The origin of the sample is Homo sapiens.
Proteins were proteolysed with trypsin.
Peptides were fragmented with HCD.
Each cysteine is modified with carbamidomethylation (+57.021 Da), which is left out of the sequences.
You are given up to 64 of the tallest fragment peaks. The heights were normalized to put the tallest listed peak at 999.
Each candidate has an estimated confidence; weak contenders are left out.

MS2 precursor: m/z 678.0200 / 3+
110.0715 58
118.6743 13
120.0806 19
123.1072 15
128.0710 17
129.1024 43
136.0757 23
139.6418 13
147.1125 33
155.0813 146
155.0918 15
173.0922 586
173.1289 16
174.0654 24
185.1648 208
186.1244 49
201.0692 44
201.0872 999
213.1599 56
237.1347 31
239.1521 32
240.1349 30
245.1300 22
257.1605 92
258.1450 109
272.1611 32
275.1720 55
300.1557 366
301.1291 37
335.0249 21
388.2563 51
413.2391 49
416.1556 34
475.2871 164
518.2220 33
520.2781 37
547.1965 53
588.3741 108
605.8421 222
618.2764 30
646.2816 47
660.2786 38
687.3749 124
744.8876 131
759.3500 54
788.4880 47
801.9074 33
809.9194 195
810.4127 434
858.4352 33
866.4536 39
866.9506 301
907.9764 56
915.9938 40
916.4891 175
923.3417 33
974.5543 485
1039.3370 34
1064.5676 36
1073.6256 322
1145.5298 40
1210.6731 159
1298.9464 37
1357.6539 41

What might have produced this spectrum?
AEVIMN[Deamidated]YHVGETVLSLQK, 99%

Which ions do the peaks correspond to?
immonium H: 110.0715
y1-H2O: 129.1024
immonium Y: 136.0757
y1: 147.1125
a2: 173.0922
int VI-CO: 185.1648
b2: 201.0872
int VI: 213.1599
int HV: 237.1347
int IM: 245.1300
y2-H2O: 257.1605
y2-NH3: 258.1450
a3: 272.1611
y2: 275.1720
b3: 300.1557
int YH: 301.1291
y3: 388.2563
b4: 413.2391
int N[Deamidated]YH: 416.1556
y4: 475.2871
int MN[Deamidated]YH: 547.1965
y5: 588.3741
y11²⁺: 605.8421
y12²⁺: 687.3749
y13²⁺: 744.8876
y7: 788.4880
y14²⁺: 810.4127
y15-NH3²⁺: 858.4352
y15²⁺: 866.9506
y16-NH3²⁺: 907.9764
y16²⁺: 916.4891
y9: 974.5543
y10: 1073.6256
y11: 1210.6731

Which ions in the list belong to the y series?
y1, y2, y3, y4, y5, y7, y9, y10, y11, y12, y13, y14, y15 and y16.

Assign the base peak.
Assignment for m/z 201.0872: b2, i.e. the first 2 residues (AE), charge 1+.